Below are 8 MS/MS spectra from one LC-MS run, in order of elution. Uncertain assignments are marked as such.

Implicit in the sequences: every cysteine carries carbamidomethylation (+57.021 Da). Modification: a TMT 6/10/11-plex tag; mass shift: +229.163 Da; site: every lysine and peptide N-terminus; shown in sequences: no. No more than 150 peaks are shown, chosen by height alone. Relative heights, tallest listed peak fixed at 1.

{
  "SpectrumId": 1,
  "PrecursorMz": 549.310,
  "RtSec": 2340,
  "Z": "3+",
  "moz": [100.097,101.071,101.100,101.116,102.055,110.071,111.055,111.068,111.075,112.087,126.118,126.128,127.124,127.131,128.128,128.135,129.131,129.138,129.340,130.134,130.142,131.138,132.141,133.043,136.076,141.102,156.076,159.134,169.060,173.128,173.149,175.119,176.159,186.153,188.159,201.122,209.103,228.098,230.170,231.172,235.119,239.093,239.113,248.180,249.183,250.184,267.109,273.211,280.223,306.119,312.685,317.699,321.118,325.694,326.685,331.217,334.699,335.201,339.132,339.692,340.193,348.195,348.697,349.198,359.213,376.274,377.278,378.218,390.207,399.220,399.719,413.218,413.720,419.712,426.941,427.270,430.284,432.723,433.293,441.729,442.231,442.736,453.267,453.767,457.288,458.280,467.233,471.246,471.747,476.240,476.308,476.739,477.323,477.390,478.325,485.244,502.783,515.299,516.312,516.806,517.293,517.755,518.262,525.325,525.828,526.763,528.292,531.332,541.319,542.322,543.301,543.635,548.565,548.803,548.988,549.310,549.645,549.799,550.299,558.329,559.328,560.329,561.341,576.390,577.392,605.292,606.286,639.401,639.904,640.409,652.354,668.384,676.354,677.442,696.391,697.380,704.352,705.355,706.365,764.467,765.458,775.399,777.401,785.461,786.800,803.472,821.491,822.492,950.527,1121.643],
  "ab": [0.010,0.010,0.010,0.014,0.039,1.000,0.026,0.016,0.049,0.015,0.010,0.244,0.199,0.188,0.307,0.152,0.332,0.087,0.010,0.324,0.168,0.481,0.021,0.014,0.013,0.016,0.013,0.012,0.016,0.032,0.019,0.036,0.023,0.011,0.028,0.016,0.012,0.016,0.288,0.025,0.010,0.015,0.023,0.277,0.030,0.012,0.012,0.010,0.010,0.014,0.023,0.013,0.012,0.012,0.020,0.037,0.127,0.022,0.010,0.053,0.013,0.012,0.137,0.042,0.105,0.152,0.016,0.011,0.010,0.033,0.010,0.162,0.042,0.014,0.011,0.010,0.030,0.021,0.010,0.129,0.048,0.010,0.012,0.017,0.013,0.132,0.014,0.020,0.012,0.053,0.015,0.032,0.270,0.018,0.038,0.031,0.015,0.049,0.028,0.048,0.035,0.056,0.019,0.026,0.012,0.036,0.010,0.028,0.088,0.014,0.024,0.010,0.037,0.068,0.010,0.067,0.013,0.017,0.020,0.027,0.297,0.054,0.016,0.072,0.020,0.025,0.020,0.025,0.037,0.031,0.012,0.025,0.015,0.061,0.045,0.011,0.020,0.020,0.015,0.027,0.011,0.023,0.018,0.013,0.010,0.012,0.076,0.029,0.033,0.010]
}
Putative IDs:
1. EVTHEGSTVTK (99%)
Termini: one end was not made by the enzyme
Fragment matches:
- 376.27: y1+
- 477.32: y2+
- 576.39: y3+
- 677.44: y4+
- 764.47: y5+
- 821.49: y6+
- 950.53: y7+
- 359.21: b1+
- 458.28: b2+
- 559.33: b3+
- 696.39: b4+
- 348.70: b4++
- 413.22: b5++
- 441.73: b6++
- 485.24: b7++
- 541.32: b3-H2O+
- 339.69: b4-H2O++
- 432.72: b6-H2O++
- 476.24: b7-H2O++
- 526.76: b8-H2O++
- 331.22: a1+
- 430.28: a2+
- 531.33: a3+
- 543.30: prec-H2O+++
- 549.31: prec+++
- 173.13: internal-VT-CO
- 201.12: internal-VT
- 239.11: internal-TH
- 267.11: internal-HE
- 102.06: immonium E
- 110.07: immonium H
- 230.17: intact tag
- 126.12: reporter
- 126.13: reporter
- 127.12: reporter
- 127.13: reporter
- 128.13: reporter
- 128.14: reporter
- 129.13: reporter
- 129.14: reporter
- 130.13: reporter
- 130.14: reporter
- 131.14: reporter
- 111.08: immonium H 13C
- 132.14: reporter 13C
- 231.17: intact tag 13C
- 340.19: b4-H2O++ 13C
- 349.20: b4++ 13C
- 377.28: y1+ 13C
- 413.72: b5++ 13C
- 442.23: b6++ 13C
- 442.74: b6++ 13C2
- 476.74: b7-H2O++ 13C
- 478.33: y2+ 13C
- 542.32: b3-H2O+ 13C
- 543.64: prec-H2O+++ 13C
- 549.65: prec+++ 13C
- 560.33: b3+ 13C
- 577.39: y3+ 13C
- 822.49: y6+ 13C

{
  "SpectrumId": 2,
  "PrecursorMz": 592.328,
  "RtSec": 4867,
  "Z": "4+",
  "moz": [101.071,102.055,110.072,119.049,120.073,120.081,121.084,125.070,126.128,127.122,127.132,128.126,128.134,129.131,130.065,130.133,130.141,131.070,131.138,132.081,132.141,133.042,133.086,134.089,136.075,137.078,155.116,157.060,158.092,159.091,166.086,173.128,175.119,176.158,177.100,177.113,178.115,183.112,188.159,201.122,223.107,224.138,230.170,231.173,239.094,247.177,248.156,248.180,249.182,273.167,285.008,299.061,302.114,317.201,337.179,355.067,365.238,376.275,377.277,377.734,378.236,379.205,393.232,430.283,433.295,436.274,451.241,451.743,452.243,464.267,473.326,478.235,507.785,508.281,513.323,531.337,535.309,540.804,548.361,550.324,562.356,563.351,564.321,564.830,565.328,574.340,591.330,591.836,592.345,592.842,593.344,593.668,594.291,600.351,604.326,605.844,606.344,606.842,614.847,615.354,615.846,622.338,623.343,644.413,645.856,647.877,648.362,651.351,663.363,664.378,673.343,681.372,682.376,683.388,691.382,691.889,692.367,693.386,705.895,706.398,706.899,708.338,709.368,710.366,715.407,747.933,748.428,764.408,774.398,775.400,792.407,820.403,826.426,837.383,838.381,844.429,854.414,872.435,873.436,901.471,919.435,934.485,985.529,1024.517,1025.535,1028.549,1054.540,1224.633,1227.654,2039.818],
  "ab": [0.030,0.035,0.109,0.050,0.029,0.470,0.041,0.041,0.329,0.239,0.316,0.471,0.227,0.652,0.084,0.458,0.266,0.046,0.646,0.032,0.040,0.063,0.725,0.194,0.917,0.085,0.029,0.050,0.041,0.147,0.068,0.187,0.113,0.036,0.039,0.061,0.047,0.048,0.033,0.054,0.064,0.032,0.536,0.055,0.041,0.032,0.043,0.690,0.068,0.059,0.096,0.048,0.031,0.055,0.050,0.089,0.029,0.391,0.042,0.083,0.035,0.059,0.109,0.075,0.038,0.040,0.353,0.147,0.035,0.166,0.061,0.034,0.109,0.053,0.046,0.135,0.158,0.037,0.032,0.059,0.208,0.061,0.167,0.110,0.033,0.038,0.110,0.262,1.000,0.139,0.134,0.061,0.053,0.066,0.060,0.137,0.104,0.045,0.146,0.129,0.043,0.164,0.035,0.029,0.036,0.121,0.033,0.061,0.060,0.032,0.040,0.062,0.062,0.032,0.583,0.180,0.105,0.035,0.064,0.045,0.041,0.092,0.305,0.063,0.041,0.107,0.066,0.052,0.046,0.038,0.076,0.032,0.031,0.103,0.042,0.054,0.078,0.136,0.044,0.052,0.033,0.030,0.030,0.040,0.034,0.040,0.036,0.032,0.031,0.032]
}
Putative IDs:
1. MRPATDILTVTVENSQGFR picked at isotope +2 (90%)
Fragment matches:
- 175.12: y1+
- 379.21: y3+
- 594.29: y5+
- 708.34: y6+
- 837.38: y7+
- 901.47: b6+
- 451.24: b6++
- 507.79: b7++
- 564.32: b8++
- 614.85: b9++
- 664.38: b10++
- 158.09: y1-NH3+
- 919.44: y8-NH3+
- 605.84: b9-H2O++
- 705.90: b11-H2O++
- 101.07: immonium Q
- 102.06: immonium E
- 120.08: immonium F
- 230.17: intact tag
- 126.13: reporter
- 127.12: reporter
- 127.13: reporter
- 128.13: reporter
- 128.13: reporter
- 129.13: reporter
- 130.13: reporter
- 130.14: reporter
- 131.14: reporter
- 121.08: immonium F 13C
- 132.14: reporter 13C
- 231.17: intact tag 13C
- 451.74: b6++ 13C
- 452.24: b6++ 13C2
- 606.34: b9-H2O++ 13C
- 606.84: b9-H2O++ 13C2
- 615.35: b9++ 13C
- 706.40: b11-H2O++ 13C
- 706.90: b11-H2O++ 13C2
- 838.38: y7+ 13C

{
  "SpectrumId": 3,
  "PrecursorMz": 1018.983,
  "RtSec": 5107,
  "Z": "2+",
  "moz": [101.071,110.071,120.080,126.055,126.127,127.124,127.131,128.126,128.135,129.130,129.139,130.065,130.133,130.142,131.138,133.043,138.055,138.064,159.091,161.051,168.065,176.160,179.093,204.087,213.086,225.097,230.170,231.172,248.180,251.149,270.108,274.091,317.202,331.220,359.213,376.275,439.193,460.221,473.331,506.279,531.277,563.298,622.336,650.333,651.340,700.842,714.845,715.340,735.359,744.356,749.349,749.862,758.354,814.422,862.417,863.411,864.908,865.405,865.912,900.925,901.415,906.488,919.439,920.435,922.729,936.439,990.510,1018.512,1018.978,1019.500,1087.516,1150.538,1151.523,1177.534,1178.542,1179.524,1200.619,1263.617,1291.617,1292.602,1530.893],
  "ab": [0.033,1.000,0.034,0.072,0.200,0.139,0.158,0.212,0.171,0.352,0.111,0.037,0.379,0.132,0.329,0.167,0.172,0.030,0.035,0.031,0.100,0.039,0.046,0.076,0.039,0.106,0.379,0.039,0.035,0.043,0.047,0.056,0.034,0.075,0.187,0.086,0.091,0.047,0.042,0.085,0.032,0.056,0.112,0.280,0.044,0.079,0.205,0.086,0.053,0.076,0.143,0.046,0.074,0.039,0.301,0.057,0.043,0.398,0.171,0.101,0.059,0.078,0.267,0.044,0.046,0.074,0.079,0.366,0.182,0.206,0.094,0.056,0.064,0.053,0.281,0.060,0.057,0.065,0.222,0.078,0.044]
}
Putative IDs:
1. EFGSPDGVCLHSVDAAF (99%)
Termini: one end was not made by the enzyme
Fragment matches:
- 359.21: b1+
- 506.28: b2+
- 563.30: b3+
- 650.33: b4+
- 862.42: b6+
- 919.44: b7+
- 1178.54: b9+
- 1291.62: b10+
- 714.85: b11++
- 758.35: b12++
- 865.41: b14++
- 900.93: b15++
- 936.44: b16++
- 901.42: b7-H2O+
- 749.35: b12-H2O++
- 331.22: a1+
- 622.34: a4+
- 1150.54: a9+
- 1263.62: a10+
- 1018.98: prec++
- 213.09: internal-PD
- 225.10: internal-HS
- 251.15: internal-LH
- 270.11: internal-PDG
- 439.19: internal-HSVD
- 110.07: immonium H
- 120.08: immonium F
- 133.04: immonium C(cam)
- 230.17: intact tag
- 126.13: reporter
- 127.12: reporter
- 127.13: reporter
- 128.13: reporter
- 128.14: reporter
- 129.13: reporter
- 129.14: reporter
- 130.13: reporter
- 130.14: reporter
- 131.14: reporter
- 231.17: intact tag 13C
- 651.34: b4+ 13C
- 715.34: b11++ 13C
- 865.91: b14++ 13C
- 920.44: b7+ 13C

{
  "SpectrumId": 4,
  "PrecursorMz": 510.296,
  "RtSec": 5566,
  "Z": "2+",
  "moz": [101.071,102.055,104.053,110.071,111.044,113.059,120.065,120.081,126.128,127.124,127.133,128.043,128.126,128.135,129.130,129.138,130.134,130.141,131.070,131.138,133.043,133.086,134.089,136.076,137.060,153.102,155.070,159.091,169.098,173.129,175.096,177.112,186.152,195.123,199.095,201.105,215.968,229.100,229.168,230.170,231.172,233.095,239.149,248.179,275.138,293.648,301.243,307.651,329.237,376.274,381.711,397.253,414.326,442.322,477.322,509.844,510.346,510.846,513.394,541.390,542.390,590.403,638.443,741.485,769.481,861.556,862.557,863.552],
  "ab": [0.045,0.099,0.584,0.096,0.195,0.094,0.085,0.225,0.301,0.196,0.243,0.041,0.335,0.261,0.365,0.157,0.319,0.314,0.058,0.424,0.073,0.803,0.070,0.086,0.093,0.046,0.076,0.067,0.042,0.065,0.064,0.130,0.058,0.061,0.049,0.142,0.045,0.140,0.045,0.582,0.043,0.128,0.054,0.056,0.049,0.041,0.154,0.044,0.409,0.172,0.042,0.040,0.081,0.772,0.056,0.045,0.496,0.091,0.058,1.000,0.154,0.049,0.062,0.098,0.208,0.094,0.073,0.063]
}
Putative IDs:
1. VIVPMMT (98%)
Termini: one end was not made by the enzyme
Fragment matches:
- 120.07: y1+
- 329.24: b1+
- 442.32: b2+
- 541.39: b3+
- 638.44: b4+
- 769.48: b5+
- 102.06: y1-H2O+
- 233.10: y2-H2O+
- 301.24: a1+
- 414.33: a2+
- 513.39: a3+
- 741.49: a5+
- 201.11: internal-PM-CO
- 229.10: internal-PM
- 104.05: immonium M
- 230.17: intact tag
- 126.13: reporter
- 127.12: reporter
- 127.13: reporter
- 128.13: reporter
- 128.14: reporter
- 129.13: reporter
- 129.14: reporter
- 130.13: reporter
- 130.14: reporter
- 131.14: reporter
- 231.17: intact tag 13C
- 542.39: b3+ 13C

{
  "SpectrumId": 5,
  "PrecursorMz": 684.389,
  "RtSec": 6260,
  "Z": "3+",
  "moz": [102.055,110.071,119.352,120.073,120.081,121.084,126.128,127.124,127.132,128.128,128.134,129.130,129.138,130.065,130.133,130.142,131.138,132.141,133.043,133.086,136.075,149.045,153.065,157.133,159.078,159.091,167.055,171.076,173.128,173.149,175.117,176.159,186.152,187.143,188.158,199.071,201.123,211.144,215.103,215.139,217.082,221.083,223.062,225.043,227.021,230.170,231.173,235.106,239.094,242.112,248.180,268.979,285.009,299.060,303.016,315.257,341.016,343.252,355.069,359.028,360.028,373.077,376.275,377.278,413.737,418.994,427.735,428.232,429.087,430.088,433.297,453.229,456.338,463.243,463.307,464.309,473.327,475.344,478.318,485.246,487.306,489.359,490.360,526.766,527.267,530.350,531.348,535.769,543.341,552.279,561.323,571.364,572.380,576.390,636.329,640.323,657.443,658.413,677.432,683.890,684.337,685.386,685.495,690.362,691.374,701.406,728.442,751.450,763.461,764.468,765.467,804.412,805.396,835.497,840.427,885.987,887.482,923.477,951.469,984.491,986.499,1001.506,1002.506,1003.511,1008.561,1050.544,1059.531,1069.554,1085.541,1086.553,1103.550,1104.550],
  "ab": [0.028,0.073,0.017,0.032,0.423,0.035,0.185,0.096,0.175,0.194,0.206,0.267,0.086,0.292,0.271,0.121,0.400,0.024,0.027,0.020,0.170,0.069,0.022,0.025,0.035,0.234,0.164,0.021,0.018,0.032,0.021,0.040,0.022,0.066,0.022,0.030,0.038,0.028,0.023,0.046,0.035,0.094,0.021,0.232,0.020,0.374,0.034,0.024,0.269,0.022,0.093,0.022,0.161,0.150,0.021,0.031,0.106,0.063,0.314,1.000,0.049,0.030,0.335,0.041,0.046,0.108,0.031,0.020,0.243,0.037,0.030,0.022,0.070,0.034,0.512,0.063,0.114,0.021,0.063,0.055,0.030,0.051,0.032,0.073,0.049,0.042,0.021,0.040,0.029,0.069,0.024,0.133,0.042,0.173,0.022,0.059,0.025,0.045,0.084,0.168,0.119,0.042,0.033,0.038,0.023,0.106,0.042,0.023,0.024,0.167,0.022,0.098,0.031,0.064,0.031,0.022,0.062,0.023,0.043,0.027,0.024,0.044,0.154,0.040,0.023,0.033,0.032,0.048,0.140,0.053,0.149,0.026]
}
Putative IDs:
1. LLDNW[+15.9949]DTLASTLSK (50%)
Fragment matches:
- 376.28: y1+
- 463.31: y2+
- 576.39: y3+
- 677.43: y4+
- 764.47: y5+
- 343.25: b1+
- 456.34: b2+
- 571.36: b3+
- 887.48: b5+
- 1002.51: b6+
- 1103.55: b7+
- 984.49: b6-H2O+
- 1085.54: b7-H2O+
- 315.26: a1+
- 159.09: immonium W
- 230.17: intact tag
- 126.13: reporter
- 127.12: reporter
- 127.13: reporter
- 128.13: reporter
- 128.13: reporter
- 129.13: reporter
- 129.14: reporter
- 130.13: reporter
- 130.14: reporter
- 131.14: reporter
- 132.14: reporter 13C
- 231.17: intact tag 13C
- 377.28: y1+ 13C
- 464.31: y2+ 13C
- 765.47: y5+ 13C
- 1003.51: b6+ 13C
- 1086.55: b7-H2O+ 13C
- 1104.55: b7+ 13C

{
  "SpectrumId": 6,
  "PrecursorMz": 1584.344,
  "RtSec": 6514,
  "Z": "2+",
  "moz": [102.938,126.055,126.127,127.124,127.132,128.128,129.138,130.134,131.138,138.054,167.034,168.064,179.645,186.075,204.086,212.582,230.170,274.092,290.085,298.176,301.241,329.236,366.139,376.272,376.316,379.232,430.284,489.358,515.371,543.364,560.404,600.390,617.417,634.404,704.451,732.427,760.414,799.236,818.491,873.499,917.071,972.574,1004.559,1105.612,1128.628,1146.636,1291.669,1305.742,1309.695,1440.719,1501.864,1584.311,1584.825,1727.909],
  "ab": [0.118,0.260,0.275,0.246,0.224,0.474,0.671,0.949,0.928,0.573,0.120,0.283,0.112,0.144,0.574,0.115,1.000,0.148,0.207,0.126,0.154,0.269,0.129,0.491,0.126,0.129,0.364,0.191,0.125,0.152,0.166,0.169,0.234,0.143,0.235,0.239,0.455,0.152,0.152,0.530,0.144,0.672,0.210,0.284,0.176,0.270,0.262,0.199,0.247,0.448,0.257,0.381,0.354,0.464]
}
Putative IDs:
1. VTLGCLVSSYMPEPVTVTWNSGALK (99%)
Termini: one end was not made by the enzyme
Fragment matches:
- 376.27: y1+
- 489.36: y2+
- 560.40: y3+
- 617.42: y4+
- 704.45: y5+
- 818.49: y6+
- 1004.56: y7+
- 1105.61: y8+
- 1305.74: y10+
- 1501.86: y12+
- 329.24: b1+
- 430.28: b2+
- 543.36: b3+
- 600.39: b4+
- 760.41: b5+
- 873.50: b6+
- 972.57: b7+
- 1146.64: b9+
- 1309.70: b10+
- 1440.72: b11+
- 1128.63: b9-H2O+
- 1291.67: b10-H2O+
- 301.24: a1+
- 515.37: a3+
- 732.43: a5+
- 298.18: internal-PVT
- 230.17: intact tag
- 126.13: reporter
- 127.12: reporter
- 127.13: reporter
- 128.13: reporter
- 129.14: reporter
- 130.13: reporter
- 131.14: reporter

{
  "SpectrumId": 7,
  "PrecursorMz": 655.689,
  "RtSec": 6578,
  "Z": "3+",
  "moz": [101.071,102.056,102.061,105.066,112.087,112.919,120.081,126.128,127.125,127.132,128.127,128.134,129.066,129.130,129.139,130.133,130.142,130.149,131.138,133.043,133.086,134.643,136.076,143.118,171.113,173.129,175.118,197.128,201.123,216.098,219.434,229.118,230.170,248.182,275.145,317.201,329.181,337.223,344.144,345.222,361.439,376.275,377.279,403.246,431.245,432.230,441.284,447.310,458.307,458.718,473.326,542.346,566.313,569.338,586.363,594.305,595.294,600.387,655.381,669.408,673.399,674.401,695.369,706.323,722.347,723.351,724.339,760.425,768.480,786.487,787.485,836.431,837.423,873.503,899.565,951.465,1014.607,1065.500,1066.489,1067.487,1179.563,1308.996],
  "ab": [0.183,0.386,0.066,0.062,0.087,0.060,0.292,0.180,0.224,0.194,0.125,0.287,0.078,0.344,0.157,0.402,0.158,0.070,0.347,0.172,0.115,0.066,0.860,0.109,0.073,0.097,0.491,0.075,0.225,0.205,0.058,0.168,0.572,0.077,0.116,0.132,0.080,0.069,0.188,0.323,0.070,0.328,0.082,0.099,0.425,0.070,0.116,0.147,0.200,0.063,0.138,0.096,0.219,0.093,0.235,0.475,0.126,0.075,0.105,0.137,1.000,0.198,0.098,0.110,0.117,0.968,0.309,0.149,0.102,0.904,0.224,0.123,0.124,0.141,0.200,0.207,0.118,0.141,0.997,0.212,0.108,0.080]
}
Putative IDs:
1. SNYELN[+0.9840]DILSQLGIR (95%)
Fragment matches:
- 175.12: y1+
- 345.22: y3+
- 458.31: y4+
- 586.36: y5+
- 673.40: y6+
- 786.49: y7+
- 899.57: y8+
- 1014.61: y9+
- 317.20: b1+
- 431.25: b2+
- 594.31: b3+
- 723.35: b4+
- 836.43: b5+
- 951.47: b6+
- 1066.49: b7+
- 1179.56: b8+
- 441.28: y4-NH3+
- 569.34: y5-NH3+
- 768.48: y7-H2O+
- 706.32: b4-NH3+
- 403.25: a2+
- 566.31: a3+
- 143.12: internal-LG-CO
- 171.11: internal-LG
- 173.13: internal-LS-CO
- 201.12: internal-LS
- 216.10: internal-SQ
- 229.12: internal-LN[+0.9840]
- 329.18: internal-LSQ
- 344.14: internal-LN[+0.9840]D
- 101.07: immonium Q
- 102.06: immonium E
- 112.09: immonium R-NH3
- 136.08: immonium Y
- 230.17: intact tag
- 126.13: reporter
- 127.13: reporter
- 127.13: reporter
- 128.13: reporter
- 128.13: reporter
- 129.13: reporter
- 129.14: reporter
- 130.13: reporter
- 130.14: reporter
- 131.14: reporter
- 674.40: y6+ 13C
- 787.49: y7+ 13C
- 1067.49: b7+ 13C

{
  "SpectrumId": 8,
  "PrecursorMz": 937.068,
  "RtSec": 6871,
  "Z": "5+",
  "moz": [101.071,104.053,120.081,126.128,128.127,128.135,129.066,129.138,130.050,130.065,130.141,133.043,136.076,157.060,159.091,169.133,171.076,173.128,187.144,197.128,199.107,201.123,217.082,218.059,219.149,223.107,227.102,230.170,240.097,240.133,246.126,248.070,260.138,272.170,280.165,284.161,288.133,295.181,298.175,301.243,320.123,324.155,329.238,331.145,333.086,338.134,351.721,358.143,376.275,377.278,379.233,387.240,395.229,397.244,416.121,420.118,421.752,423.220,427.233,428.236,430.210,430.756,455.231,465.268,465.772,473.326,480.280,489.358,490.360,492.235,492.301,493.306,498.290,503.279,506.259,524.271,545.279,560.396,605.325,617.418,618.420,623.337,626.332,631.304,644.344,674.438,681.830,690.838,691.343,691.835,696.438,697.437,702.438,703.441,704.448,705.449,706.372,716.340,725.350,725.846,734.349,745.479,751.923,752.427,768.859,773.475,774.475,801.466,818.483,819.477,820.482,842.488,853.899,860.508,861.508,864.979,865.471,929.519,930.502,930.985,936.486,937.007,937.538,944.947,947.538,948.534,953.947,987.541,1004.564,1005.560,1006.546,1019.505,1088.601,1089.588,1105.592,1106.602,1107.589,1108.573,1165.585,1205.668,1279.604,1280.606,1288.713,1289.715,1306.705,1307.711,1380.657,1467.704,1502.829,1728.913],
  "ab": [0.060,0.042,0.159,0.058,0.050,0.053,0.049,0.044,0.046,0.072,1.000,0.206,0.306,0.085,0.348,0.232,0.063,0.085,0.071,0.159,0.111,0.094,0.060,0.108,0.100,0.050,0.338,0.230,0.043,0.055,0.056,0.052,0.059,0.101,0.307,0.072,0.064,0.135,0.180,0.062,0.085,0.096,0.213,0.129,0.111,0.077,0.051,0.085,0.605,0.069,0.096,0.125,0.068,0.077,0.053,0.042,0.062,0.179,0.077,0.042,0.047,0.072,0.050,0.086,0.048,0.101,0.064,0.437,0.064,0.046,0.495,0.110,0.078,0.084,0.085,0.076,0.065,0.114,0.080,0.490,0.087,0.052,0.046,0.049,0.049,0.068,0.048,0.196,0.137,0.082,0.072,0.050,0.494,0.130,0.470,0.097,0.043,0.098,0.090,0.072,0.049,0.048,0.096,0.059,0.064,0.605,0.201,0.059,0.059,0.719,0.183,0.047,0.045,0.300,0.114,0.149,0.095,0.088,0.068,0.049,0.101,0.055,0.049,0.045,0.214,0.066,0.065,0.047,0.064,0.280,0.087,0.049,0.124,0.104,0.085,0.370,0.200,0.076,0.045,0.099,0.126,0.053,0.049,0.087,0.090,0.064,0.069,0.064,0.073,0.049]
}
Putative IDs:
1. SPFLVEQFQ[+0.9840]EYFLGGLEDMAFWSTNIYHLTSYM[+15.9949]LK picked at isotope +1 (15%)
2. SPFLVEQ[+0.9840]FQEYFLGGLEDMAFWSTNIYHLTSYM[+15.9949]LK picked at isotope +1 (15%)
Fragment matches (first sequence):
- 376.28: y1+
- 489.36: y2+
- 987.54: y6+
- 1728.91: y12+
- 773.48: b5+
- 745.48: a5+
- 101.07: immonium Q
- 104.05: immonium M
- 120.08: immonium F
- 136.08: immonium Y
- 159.09: immonium W
- 230.17: intact tag
- 126.13: reporter
- 128.13: reporter
- 128.14: reporter
- 129.14: reporter
- 130.14: reporter
- 377.28: y1+ 13C
- 490.36: y2+ 13C
- 774.48: b5+ 13C

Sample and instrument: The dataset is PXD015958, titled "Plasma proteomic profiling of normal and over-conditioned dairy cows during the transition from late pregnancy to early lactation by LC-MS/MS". The sample analysed here came from Bos taurus. The study asks how the plasma proteome of dairy cows changes during the transition from late pregnancy to early lactation, and whether it differs between over-conditioned (high body condition score) and normal cows. Plasma from 5 cows per group at days -49, +7 and +21 relative to calving was measured by TMT 10plex quantitative proteomics, with a pooled internal standard in each plex. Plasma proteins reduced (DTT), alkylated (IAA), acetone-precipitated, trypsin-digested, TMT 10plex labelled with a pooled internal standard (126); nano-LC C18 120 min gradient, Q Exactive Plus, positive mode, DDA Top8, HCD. Experimental condition: strain: Holstein; material: blood plasma. Protease: trypsin. The instrument in this experiment was Q Exactive Plus.